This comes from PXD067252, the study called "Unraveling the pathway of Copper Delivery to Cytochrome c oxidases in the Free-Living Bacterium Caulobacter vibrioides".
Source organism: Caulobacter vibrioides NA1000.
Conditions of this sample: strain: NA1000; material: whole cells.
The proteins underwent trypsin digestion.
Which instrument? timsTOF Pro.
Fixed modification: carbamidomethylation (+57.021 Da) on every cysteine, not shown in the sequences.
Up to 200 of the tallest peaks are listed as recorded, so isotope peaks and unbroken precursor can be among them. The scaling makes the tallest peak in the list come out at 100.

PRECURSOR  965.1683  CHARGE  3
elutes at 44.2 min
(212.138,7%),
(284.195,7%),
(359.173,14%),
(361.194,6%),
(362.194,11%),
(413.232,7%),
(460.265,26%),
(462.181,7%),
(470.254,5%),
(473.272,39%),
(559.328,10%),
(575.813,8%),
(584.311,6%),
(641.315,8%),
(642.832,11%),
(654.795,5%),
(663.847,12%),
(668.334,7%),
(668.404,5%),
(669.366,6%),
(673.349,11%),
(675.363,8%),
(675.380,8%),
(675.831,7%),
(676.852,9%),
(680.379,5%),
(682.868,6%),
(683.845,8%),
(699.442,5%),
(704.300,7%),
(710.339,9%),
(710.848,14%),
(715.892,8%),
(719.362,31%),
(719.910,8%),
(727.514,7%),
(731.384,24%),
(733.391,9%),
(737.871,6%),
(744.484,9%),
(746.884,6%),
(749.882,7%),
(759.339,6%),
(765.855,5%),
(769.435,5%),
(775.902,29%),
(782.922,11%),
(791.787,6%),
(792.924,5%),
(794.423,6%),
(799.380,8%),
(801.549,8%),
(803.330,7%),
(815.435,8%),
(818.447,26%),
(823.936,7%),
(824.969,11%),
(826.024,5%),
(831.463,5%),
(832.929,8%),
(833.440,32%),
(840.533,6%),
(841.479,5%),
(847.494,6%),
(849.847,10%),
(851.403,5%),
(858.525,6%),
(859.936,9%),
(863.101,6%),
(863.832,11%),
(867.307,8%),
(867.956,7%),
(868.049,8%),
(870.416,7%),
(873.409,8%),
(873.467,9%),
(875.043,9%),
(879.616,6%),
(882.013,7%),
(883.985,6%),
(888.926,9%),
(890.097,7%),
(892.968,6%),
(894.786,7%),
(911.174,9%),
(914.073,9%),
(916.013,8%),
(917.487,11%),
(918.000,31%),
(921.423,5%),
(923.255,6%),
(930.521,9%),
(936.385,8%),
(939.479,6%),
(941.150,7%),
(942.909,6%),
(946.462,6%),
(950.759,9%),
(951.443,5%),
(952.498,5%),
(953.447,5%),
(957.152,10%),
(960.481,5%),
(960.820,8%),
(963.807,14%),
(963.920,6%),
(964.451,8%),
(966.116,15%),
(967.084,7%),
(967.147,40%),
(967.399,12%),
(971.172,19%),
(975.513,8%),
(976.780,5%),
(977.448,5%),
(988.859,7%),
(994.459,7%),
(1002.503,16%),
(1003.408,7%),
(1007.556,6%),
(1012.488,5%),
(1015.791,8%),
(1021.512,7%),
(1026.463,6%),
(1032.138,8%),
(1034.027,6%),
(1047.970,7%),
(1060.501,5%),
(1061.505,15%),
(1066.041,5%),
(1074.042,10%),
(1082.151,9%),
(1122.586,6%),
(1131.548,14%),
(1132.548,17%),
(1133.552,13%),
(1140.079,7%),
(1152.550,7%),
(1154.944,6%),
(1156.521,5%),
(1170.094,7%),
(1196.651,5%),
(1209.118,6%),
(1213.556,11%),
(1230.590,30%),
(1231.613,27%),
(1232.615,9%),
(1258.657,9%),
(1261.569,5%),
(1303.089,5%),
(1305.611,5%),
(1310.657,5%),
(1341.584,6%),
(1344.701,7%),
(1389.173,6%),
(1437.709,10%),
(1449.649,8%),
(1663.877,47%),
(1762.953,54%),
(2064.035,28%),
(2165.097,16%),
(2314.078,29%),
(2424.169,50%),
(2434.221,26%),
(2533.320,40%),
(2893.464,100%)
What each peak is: 361.19 is y2 +WR; 460.27 is y3 +V; 559.33 is y4 +V; 731.38 is y6 +GD; 1060.50 is y9 +DDV; 1131.55 is y10 +A; 1230.59 is y11 +V; 792.92 is y15++; 413.23 is b4; 683.85 is b14++; 1437.71 is b15 +A; 719.36 is b15++; 775.90 is b16++ +L; 1663.88 is b17 +L; 1762.95 is b18 +V; 917.49 is b19++ +A; 2064.04 is b21 +DD; 2434.22 is b25; 2533.32 is b26 +V; 663.85 is y12-NH3++; 1310.66 is y25-NH3++; 710.34 is b15-H2O++; 710.85 is b15-NH3++; 823.94 is b17-NH3++; 873.47 is b18-NH3++; 1209.12 is b25-NH3++; 1258.66 is b26-NH3++; 284.20 is int. LVA; 1132.55 is y10 iso1; 1133.55 is y10 iso2
Hits:
1) AQGRPVGVTVDNDGALLVADDVGDVVWR: 90%
PTMs: none
Theoretical neutral mass: 2892.4730 Da
Precursor mass error: +3.5 ppm
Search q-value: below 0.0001
Protein's organism: Caulobacter vibrioides